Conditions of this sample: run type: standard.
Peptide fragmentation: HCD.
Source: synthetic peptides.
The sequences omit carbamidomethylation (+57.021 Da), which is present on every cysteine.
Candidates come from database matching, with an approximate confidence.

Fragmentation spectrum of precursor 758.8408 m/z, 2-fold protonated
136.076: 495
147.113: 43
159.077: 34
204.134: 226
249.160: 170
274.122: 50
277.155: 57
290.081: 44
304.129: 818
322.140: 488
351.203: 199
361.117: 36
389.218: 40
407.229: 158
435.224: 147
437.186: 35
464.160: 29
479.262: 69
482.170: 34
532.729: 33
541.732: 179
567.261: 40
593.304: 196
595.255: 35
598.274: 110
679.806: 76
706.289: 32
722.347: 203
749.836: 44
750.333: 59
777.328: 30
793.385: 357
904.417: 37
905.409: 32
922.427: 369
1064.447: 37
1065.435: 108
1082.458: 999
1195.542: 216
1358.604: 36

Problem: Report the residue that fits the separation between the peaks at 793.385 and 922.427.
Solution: gap=129.042; residue=glutamate (E); residue mass=129.043

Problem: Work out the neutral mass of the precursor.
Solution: The m/z less the proton mass (1.00728), all multiplied by 2, is 1515.667 Da.

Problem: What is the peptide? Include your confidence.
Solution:
* GTYICEAENQFGK (0.99)

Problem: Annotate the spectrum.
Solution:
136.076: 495 Y immonium
147.113: 43 y_1
159.077: 34 b_2
204.134: 226 y_2
249.160: 170 int YI-CO
274.122: 50 int IC
277.155: 57 int YI
290.081: 44 int CE
304.129: 818 b_3-H2O
322.140: 488 b_3
351.203: 199 y_3
361.117: 36 int CEA
389.218: 40 none
407.229: 158 a_4
435.224: 147 b_4
437.186: 35 int YIC
464.160: 29 none
479.262: 69 y_4
482.170: 34 none
532.729: 33 y_9-H2O(2+)
541.732: 179 y_9(2+)
567.261: 40 a_5
593.304: 196 y_5
595.255: 35 b_5
598.274: 110 y_10(2+)
679.806: 76 y_11(2+)
706.289: 32 b_6-H2O
722.347: 203 y_6
749.836: 44 prec-H2O(2+)
750.333: 59 prec-NH3(2+)
777.328: 30 b_7-H2O
793.385: 357 y_7
904.417: 37 y_8-H2O
905.409: 32 y_8-NH3
922.427: 369 y_8
1064.447: 37 y_9-H2O
1065.435: 108 y_9-NH3
1082.458: 999 y_9
1195.542: 216 y_10
1358.604: 36 y_11

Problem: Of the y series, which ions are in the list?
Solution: y1, y2, y3, y4, y5, y6, y7, y8, y9, y10 and y11.